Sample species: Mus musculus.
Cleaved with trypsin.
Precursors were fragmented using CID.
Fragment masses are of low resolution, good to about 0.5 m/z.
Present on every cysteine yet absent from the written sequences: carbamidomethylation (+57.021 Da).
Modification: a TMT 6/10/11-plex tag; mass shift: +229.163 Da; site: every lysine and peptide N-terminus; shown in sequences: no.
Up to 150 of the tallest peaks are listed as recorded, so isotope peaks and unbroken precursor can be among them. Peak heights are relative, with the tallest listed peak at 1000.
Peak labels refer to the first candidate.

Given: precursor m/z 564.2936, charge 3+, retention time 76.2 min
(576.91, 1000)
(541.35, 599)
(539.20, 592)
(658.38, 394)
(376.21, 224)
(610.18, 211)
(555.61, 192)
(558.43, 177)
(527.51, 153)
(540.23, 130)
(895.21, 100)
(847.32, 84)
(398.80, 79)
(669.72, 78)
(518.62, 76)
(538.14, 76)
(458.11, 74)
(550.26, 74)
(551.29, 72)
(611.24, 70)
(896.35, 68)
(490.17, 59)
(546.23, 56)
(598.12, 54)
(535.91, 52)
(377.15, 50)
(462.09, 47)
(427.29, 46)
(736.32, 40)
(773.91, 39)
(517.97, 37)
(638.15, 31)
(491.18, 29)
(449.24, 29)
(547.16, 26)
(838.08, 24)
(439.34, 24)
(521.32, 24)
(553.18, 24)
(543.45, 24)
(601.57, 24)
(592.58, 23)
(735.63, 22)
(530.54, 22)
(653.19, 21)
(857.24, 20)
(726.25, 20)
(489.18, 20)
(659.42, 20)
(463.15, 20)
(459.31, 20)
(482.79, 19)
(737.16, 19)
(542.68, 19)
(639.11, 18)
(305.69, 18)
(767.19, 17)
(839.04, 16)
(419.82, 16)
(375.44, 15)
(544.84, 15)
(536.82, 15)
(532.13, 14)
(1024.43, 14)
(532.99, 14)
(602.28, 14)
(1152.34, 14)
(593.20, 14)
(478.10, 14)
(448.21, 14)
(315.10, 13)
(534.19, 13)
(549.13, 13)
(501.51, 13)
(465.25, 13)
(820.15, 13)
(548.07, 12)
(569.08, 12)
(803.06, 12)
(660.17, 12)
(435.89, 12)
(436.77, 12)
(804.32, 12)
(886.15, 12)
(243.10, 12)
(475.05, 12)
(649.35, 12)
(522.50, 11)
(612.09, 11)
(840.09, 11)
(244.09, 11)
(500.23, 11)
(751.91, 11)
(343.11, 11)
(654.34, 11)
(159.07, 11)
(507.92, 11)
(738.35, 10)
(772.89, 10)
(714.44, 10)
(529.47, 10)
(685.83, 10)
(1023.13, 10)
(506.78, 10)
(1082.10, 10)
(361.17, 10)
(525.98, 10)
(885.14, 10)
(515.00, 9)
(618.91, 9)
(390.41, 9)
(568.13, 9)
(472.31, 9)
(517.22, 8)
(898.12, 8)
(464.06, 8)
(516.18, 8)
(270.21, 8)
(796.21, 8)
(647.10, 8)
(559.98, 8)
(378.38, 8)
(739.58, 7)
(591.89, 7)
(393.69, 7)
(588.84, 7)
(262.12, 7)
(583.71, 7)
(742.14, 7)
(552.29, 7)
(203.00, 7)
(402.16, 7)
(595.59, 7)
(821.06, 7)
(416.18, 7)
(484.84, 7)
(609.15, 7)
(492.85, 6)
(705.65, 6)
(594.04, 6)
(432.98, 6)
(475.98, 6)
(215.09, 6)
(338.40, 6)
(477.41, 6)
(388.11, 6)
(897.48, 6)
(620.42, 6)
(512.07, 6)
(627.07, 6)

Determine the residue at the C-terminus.
It is lysine (K).

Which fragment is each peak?
  376.21 y1+
  539.20 y2+
  610.18 y3+
  398.80 y4++
  427.29 y5++
  543.45 y7++
  838.08 b5+
  895.21 b6+
  541.35 b7++
  576.91 b8++
  658.38 b9++
  558.43 precursor-H2O+++
  377.15 y1+ 13C
  540.23 y2+ 13C
  611.24 y3+ 13C
  839.04 b5+ 13C
  896.35 b6+ 13C

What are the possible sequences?
DFNMTGWAYK (prob. 99%)

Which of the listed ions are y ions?
y1, y2, y3, y4, y5 and y7.

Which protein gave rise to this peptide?
Protein phosphatase 1H (Ppm1h, Q3UYC0), residues 351 to 360.

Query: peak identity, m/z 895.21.
The peak at m/z 895.21 belongs to b6+, i.e. the first 6 residues (DFNMTG), charge 1+.